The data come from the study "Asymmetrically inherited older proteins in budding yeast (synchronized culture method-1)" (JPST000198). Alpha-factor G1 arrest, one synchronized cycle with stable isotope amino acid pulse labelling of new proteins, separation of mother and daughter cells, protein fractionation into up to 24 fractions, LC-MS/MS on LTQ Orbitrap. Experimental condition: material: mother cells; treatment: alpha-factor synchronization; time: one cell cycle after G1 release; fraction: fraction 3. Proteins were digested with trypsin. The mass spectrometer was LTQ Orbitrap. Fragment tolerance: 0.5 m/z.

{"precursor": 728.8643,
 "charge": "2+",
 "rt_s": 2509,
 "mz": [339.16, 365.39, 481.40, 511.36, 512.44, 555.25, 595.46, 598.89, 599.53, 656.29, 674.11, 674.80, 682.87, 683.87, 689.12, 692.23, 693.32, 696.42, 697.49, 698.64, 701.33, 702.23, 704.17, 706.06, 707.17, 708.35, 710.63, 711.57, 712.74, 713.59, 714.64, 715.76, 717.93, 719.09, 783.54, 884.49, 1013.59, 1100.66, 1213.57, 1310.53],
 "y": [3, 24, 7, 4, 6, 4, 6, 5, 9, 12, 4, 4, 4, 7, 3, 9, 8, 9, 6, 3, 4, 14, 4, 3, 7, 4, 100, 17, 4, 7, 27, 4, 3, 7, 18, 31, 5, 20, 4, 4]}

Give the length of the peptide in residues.
13 amino acid residues.

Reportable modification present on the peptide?
Yes. Mods: a heavy SILAC label on K13.

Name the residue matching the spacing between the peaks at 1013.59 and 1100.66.
The spacing comes out at 87.07. That corresponds to serine (S), residue mass 87.03.

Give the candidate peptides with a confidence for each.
{"ENISETSTNSLQK[Label:13C(6)]": 0.99}

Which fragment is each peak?
b3-H2O at 339.16, y4 at 481.40, b5-H2O at 555.25, y5 at 595.46, b6-H2O at 656.29, y6 at 696.42, y7 at 783.54, y8 at 884.49, y9 at 1013.59, y10 at 1100.66, y11 at 1213.57

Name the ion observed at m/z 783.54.
m/z 783.54 is assigned as y7, that is, the last 7 residues (STNSLQK), charge 1+.

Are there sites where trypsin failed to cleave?
Count: 0.